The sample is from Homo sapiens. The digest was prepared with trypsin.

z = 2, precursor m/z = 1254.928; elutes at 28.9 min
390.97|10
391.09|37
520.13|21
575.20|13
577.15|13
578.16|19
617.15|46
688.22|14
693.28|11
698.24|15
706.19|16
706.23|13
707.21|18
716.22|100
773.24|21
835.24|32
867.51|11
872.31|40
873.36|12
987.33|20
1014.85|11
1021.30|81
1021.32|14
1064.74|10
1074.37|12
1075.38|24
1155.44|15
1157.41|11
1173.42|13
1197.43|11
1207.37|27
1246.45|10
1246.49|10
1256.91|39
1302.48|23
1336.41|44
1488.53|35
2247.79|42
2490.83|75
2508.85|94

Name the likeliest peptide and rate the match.
DY[Phospho]EEVGVDSVEGEGEEEGEEY[Phospho]
Confidence in the match: 99%
Other candidates: none in contention

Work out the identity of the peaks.
391.09 y2, 520.13 y3, 577.15 y4, 706.19 y5, 835.24 y6, 1021.30 y8, 1207.37 y10, 1336.41 y11, 617.15 b4, 716.22 b5, 773.24 b6, 872.31 b7, 987.33 b8, 1074.37 b9, 1173.42 b10, 1302.48 b11, 1488.53 b13, 2247.79 b20, 1155.44 b10-H2O, 688.22 a5, 2508.85 p